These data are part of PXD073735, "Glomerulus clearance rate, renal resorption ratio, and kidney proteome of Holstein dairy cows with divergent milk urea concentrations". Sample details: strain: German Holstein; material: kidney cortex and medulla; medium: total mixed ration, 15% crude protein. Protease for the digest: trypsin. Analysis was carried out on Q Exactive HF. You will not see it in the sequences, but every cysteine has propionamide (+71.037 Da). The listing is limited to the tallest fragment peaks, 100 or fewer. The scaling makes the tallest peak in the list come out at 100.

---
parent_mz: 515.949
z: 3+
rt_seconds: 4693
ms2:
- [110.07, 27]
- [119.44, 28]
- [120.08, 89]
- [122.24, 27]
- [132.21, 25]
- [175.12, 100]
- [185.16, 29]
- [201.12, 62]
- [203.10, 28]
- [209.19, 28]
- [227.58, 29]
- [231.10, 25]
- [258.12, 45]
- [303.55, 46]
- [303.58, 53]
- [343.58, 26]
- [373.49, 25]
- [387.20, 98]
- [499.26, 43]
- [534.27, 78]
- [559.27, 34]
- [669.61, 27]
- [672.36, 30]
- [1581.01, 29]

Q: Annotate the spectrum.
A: 175.12 -> y1, 387.20 -> y3, 120.08 -> imm(F), 534.27 -> y4, 559.27 -> b5, 672.36 -> b6, 203.10 -> a2, 231.10 -> b2

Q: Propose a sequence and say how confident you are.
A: TETQVLLNLFPDR
How sure: confident, 99%

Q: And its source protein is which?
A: N6-Methyl-AMP deaminase (MAPDA, Q0VC13), residues 216 to 228; it is shared, with other genes numbering 1.